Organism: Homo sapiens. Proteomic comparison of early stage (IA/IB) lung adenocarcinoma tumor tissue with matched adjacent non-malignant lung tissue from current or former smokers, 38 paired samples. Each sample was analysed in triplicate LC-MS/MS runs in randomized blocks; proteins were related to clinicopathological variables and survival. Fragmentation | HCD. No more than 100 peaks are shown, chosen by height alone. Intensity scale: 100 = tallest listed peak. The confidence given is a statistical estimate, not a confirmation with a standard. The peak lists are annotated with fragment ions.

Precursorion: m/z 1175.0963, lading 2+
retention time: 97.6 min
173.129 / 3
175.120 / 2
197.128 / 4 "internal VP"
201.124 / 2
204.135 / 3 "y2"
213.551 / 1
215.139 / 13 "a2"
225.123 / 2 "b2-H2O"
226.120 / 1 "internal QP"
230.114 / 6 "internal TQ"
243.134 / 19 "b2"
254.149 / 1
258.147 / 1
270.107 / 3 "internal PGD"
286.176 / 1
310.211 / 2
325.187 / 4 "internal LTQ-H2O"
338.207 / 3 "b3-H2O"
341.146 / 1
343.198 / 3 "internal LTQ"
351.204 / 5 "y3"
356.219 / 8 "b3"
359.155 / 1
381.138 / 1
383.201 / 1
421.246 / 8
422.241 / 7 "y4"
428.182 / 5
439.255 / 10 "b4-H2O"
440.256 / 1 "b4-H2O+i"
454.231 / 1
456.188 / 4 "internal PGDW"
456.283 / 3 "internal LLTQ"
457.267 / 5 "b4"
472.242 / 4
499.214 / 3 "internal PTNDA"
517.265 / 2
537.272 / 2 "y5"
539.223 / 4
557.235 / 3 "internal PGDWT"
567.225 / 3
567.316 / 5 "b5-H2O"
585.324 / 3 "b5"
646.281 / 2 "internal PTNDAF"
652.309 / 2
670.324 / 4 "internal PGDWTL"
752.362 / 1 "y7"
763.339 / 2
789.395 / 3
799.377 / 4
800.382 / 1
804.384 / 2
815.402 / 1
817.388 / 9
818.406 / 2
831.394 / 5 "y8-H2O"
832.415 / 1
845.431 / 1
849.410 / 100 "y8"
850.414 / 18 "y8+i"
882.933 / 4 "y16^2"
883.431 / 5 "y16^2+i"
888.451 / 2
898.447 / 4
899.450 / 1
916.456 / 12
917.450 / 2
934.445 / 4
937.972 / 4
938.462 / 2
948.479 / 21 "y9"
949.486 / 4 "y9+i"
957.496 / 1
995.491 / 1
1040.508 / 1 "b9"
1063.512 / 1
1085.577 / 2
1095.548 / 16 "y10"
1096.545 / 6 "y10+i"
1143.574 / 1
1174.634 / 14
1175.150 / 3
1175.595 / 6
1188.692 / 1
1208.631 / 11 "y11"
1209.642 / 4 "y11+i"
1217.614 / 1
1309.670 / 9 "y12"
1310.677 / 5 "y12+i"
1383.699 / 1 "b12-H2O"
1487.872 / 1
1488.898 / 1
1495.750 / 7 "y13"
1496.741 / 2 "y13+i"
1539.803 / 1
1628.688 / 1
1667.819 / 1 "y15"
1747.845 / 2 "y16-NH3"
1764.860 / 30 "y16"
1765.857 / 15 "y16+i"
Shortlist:
- ELLTQPGDWTLFVPTNDAFKG	99%
Precursor error: +3.9 ppm; Matched intensity: 73%; Backbone bonds with an ion: 16 of 20; Protein match: Periostin (POSTN, Q15063); Residues: 523-543; Protein's organism: Homo sapiens; Observed mass: 2348.178 Da; Stretches of unproven order: E1-L2, G7-D8, T15-N16, K20-G21